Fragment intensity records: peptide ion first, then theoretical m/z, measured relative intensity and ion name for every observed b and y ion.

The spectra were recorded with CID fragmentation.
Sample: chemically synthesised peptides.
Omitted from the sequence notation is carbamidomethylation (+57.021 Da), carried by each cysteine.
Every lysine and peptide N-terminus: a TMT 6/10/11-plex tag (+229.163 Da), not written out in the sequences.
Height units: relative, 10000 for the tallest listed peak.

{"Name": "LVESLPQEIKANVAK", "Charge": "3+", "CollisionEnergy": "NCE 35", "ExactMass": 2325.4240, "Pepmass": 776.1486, "ms2": {"992.60": [10000, "y14^2"],"878.54": [7002, "y12^2"],"798.49": [6499, "b10^2"],"658.40": [6401, "b4"],"943.06": [6099, "y13^2"],"601.41": [6001, "y7^2"],"731.46": [5400, "y5"],"891.03": [5400, "b12^2"],"940.57": [5298, "b13^2"],"571.37": [4700, "b3"],"976.09": [4299, "b14^2"],"447.31": [3701, "y2"],"660.42": [3701, "y4"],"834.01": [3401, "b11^2"],"343.25": [3101, "b1"],"835.02": [2800, "y11^2"],"1088.72": [2700, "y6"],"376.28": [2600, "y1"],"544.86": [2500, "y6^2"],"442.32": [2200, "b2"],"1125.64": [1801, "b8"],"665.93": [1700, "y8^2"],"546.38": [1400, "y3"],"729.96": [1400, "y9^2"],"778.48": [1300, "y10^2"],"1555.96": [1200, "y10"],"1238.72": [1000, "b9"],"996.59": [700, "b7"],"868.53": [600, "b6"],"1201.80": [600, "y7"],"1330.85": [200, "y8"],"1458.90": [200, "y9"],"330.72": [100, "y4^2"]}}

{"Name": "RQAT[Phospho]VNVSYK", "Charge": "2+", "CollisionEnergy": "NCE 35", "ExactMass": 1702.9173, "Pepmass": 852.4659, "ms2": {"938.55": [10000, "y6"],"839.48": [6401, "y5"],"626.37": [3799, "y3"],"725.44": [3000, "y4"],"539.34": [2800, "y2"],"376.28": [2500, "y1"],"1078.56": [2100, "b7"],"386.27": [1801, "b1"],"766.38": [1801, "b4"],"1190.60": [1400, "y8"],"585.37": [1000, "b3"],"979.49": [1000, "b6"],"1119.56": [1000, "y7"],"1328.66": [900, "b9"],"514.33": [700, "b2"],"865.45": [400, "b5"],"433.23": [300, "b5^2"],"583.30": [300, "b8^2"],"659.83": [300, "y9^2"],"469.78": [200, "y6^2"],"560.29": [200, "y7^2"],"1165.59": [200, "b8"],"490.25": [100, "b6^2"]}}

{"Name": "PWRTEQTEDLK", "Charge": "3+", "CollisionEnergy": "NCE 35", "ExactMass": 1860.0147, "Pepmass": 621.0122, "ms2": {"686.84": [10000, "b9^2"],"489.36": [5601, "y2"],"604.39": [2100, "y3"],"376.28": [1700, "y1"],"450.25": [1200, "b5^2"],"629.32": [1000, "b8^2"],"514.28": [900, "b6^2"],"733.43": [900, "y4"],"834.48": [900, "y5"],"743.38": [800, "b10^2"],"513.30": [500, "b2"],"564.80": [500, "b7^2"],"962.54": [400, "y6"],"335.21": [300, "b3^2"],"767.91": [300, "y10^2"],"899.49": [300, "b5"],"1372.67": [300, "b9"],"669.40": [200, "b3"],"1192.63": [200, "y8"],"385.73": [100, "b4^2"],"674.87": [100, "y9^2"],"770.45": [100, "b4"],"1027.55": [100, "b6"],"1091.58": [100, "y7"],"1257.64": [100, "b8"]}}

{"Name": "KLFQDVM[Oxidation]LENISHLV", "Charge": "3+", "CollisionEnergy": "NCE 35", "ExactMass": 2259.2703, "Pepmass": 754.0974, "ms2": {"947.03": [10000, "b12^2"],"903.52": [8332, "b11^2"],"545.84": [7915, "b5^2"],"847.58": [5834, "b3"],"789.95": [3751, "b9^2"],"668.89": [3334, "b7^2"],"595.37": [2500, "b6^2"],"700.51": [2083, "b2"],"368.23": [1250, "y3"],"455.26": [1250, "y4"],"682.39": [1250, "y6"],"725.43": [1250, "b8^2"],"1015.56": [1250, "b13^2"],"1170.62": [1250, "y10"],"424.29": [834, "b3^2"],"488.32": [834, "b4^2"],"585.81": [417, "y10^2"],"587.43": [417, "b1"],"780.89": [417, "y13^2"],"811.43": [417, "y7"],"837.43": [417, "y14^2"],"924.51": [417, "y8"],"1071.55": [417, "y9"]}}

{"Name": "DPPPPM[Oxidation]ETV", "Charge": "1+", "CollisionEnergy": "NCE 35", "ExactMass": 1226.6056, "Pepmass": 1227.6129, "ms2": {"883.42": [10000, "y8"],"689.32": [1100, "y6"],"786.37": [700, "y7"],"1009.49": [400, "b7"],"1110.53": [300, "b8"],"539.30": [100, "b3"]}}

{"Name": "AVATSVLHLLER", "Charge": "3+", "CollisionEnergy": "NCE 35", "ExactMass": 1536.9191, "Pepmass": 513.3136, "ms2": {"667.39": [10000, "y5"],"530.33": [7002, "y4"],"334.20": [6001, "y5^2"],"504.81": [5698, "b8^2"],"758.46": [5098, "b6"],"417.25": [4500, "y3"],"871.55": [4199, "b7"],"659.39": [3000, "b5"],"682.41": [2900, "b11^2"],"780.47": [2900, "y6"],"390.74": [2700, "y6^2"],"561.35": [2600, "b9^2"],"617.89": [1700, "b10^2"],"400.28": [1400, "b2"],"471.31": [900, "b3"],"175.12": [800, "y1"],"304.16": [700, "y2"],"572.36": [700, "b4"],"483.79": [600, "y8^2"],"440.27": [500, "y7^2"],"879.54": [400, "y7"],"301.21": [300, "b1"],"619.37": [300, "y11^2"],"534.31": [200, "y9^2"],"265.67": [100, "y4^2"],"966.57": [100, "y8"]}}

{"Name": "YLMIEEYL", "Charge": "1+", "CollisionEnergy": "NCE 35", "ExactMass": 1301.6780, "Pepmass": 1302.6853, "ms2": {"1008.53": [10000, "b6"],"1171.59": [8799, "b7"],"879.48": [4700, "b5"],"637.36": [3501, "b3"],"750.44": [3301, "b4"],"506.32": [1700, "b2"],"393.23": [700, "b1"],"910.46": [200, "y7"]}}

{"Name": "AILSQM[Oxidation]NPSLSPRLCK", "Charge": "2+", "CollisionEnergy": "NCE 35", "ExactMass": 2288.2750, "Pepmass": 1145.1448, "ms2": {"1100.60": [10000, "b8"],"989.58": [7998, "y6"],"376.28": [6001, "y1"],"902.54": [6001, "y5"],"1102.66": [6001, "y7"],"1286.75": [6001, "y9"],"742.47": [3999, "b5"],"1003.54": [3999, "b7"],"1387.75": [3999, "b11"],"614.41": [2000, "b4"],"881.96": [2000, "y13^2"],"889.50": [2000, "b6"],"957.51": [2000, "b15^2"],"1300.71": [2000, "b10"],"1400.79": [2000, "y10"],"1762.91": [2000, "y13"]}}

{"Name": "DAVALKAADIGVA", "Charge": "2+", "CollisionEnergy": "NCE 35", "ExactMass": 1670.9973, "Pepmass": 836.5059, "ms2": {"657.40": [10000, "b9^2"],"791.98": [6299, "b12^2"],"742.45": [5098, "b11^2"],"713.94": [3201, "b10^2"],"699.42": [1100, "b5"],"599.88": [900, "b8^2"],"515.30": [700, "b3"],"564.36": [700, "b7^2"],"528.84": [600, "b6^2"],"345.20": [500, "b1"],"586.34": [500, "b4"],"1157.71": [500, "y10"],"416.23": [400, "b2"],"1327.81": [400, "y12"],"664.41": [300, "y12^2"],"973.59": [300, "y8"],"487.30": [200, "y8^2"],"543.84": [200, "y9^2"],"1056.68": [200, "b6"],"1086.67": [200, "y9"],"1127.72": [200, "b7"],"1198.76": [200, "b8"],"1256.78": [200, "y11"],"616.33": [100, "y7"]}}